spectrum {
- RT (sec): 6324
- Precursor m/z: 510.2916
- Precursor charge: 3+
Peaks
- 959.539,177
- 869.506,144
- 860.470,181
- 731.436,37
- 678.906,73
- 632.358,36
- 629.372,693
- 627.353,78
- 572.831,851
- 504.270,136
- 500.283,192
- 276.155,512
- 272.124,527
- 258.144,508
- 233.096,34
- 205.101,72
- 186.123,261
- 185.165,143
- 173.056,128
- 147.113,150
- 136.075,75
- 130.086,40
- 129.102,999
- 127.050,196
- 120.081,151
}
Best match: GDVIGKVEVKLDEK
Match confidence: almost certain
Mods: none | Molecular formula: C67H117N17O23 | Monoisotopic mass: 1527.8508 Da | Bonds covered: 9 of 13 | From protein: serine-type D-Ala-D-Ala carboxypeptidase (dacA, Q88DM2) | Location: 338-351 | Observed mass: 1527.853 Da | Order taken from the database: G1-D2, G5-K6, E8-V9, L11-D12
Peak annotations:
129.102 y1-H2O
130.086 y1-NH3
147.113 y1
173.056 b2
186.123 int. GK
258.144 y2-H2O
272.124 b3
276.155 y2
504.270 y4
572.831 y10 2+
627.353 b12 2+
629.372 y11 2+
632.358 y5
678.906 y12 2+
860.470 y7
959.539 y8

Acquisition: Origin (species): Pseudomonas putida KT2440. The sample: strain: PaW85 (KT2440 isogenic); material: whole cells; genotype: truA deletion; medium: M9 glucose + casamino acids; time: mid-log phase. Digested with trypsin. The instrument was LTQ Orbitrap XL.